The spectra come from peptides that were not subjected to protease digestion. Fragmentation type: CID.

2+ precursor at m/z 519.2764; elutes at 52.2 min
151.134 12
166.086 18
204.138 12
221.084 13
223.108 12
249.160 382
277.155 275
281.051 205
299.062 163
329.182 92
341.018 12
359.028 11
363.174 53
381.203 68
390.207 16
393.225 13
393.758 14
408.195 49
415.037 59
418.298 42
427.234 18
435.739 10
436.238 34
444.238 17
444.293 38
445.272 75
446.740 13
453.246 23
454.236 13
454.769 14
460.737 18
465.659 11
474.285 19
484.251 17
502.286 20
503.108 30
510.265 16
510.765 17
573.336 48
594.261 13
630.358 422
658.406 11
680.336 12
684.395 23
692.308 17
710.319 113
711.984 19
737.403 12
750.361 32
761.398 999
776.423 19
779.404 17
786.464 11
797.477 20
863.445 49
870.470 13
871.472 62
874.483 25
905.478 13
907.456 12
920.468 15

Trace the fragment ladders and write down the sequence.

The precursor appears at m/z 519.2764 with charge 2+; its neutral mass is 1036.538 Da.

y series, read from the C-terminus, starting from water plus a proton (19.018):
y? 444.293: +425.275 = an unassigned stretch
y? 573.336: +129.043 = E
y? 630.358: +57.022 = G
y? 761.398: +131.040 = M
y? 874.483: +113.085 = L/I
Remainder from the last y ion to MH+: 163.06 = Y

From a start of one proton (1.007), the b ions read from the N-terminal end:
b2 277.155: +276.148 = possibly L/I + Y (order not shown)
b3 408.195: +131.040 = M
b? 594.261: +186.066 = possibly W, or A + D, or E + G (order not shown)
b? 750.361: +156.100 = R
b? 863.445: +113.084 = L/I
b? 920.468: +57.023 = G
From the end of the b ladder to the whole peptide (MH+, less water): 99.07 = V

So the match is YLMGERLGV, and its mass works out to 1036.538 Da. Note that the steps do not separate L from I.

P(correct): 0.99
Marked peaks: 761.398 = y7, 630.358 = y6, 249.160 = a2, 277.155 = b2, 381.203 = y7++, 408.195 = b3, 863.445 = b7, 573.336 = y5, 444.293 = y4, 750.361 = b6, 874.483 = y8, 460.737 = b8++, 510.765 = parent-NH3++, 920.468 = b8, 594.261 = b5